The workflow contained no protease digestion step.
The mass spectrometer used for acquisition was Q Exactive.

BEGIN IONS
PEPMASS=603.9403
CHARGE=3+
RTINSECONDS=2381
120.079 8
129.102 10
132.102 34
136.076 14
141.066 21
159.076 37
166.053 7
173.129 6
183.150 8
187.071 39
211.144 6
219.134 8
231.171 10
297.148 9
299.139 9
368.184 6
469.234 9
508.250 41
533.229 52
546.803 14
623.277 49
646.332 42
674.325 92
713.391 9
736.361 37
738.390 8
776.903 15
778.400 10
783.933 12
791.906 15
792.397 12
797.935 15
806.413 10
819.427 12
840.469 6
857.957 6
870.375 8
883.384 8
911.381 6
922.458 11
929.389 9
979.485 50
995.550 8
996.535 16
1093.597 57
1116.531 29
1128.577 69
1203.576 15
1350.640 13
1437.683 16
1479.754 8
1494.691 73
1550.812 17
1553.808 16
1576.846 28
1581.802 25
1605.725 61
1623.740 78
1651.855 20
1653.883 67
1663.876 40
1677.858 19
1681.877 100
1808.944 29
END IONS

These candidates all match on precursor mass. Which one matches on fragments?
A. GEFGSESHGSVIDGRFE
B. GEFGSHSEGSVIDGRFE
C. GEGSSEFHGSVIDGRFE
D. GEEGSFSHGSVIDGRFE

Answer: D
Ion types: b and y; matched: 9 for A, 7 for B, 8 for C and 12 for D.

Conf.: 99%
Annotation:
y(4) 508.25
y(5) 623.28
y(6) 736.36
y(8) 922.46
y(9) 979.49
y(10) 1116.53
y(11) 1203.58
y(12) 1350.64
y(13) 1437.68
y(14) 1494.69
y(15) 1623.74
b(2) 187.07
y(15)-H2O 1605.73
a(2) 159.08
imm. F 120.08